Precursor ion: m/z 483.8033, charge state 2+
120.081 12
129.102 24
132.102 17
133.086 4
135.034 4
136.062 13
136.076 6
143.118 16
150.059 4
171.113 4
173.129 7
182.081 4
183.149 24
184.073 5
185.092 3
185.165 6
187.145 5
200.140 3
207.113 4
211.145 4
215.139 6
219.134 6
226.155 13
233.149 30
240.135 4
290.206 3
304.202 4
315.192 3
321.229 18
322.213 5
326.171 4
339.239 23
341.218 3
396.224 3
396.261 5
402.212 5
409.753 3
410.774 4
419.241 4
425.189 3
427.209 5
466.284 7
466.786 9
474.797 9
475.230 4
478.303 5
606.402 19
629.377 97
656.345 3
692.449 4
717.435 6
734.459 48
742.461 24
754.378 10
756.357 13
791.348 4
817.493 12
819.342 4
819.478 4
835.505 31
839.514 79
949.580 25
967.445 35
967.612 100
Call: KPLGPLQTL
Probability: 0.99
Other candidates: none found
Precursor error: +1.1 ppm
Explained intensity: 29%
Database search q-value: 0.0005
Source protein: Nik-related protein kinase (NRK, Q7Z2Y5)
Position in protein: 657-665
Organism: Homo sapiens
Neutral mass: 965.592 Da
Residues whose order the peaks leave open: K1-P2, P5-L6
Ion assignments: [(132.102, "y1"), (233.149, "y2"), (226.155, "b2"), (339.239, "b3"), (396.261, "b4"), (606.402, "b6"), (734.459, "b7"), (835.505, "b8"), (215.139, "y2-H2O"), (321.229, "b3-H2O"), (322.213, "b3-NH3"), (717.435, "b7-NH3"), (817.493, "b8-H2O"), (474.797, "parent-H2O 2+"), (396.224, "GPLQ internal"), (478.303, "PLGPL internal")]

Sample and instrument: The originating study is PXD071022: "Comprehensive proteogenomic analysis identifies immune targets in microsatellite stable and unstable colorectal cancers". Species: Homo sapiens. Experimental condition: material: primary tumor tissue (colon); clinical group: gastrointestinal stromal tumor; extract: HLA class I peptides (W6/32 immunoprecipitation). Enzyme field: none; sample not digested. Instrument: Orbitrap Ascend.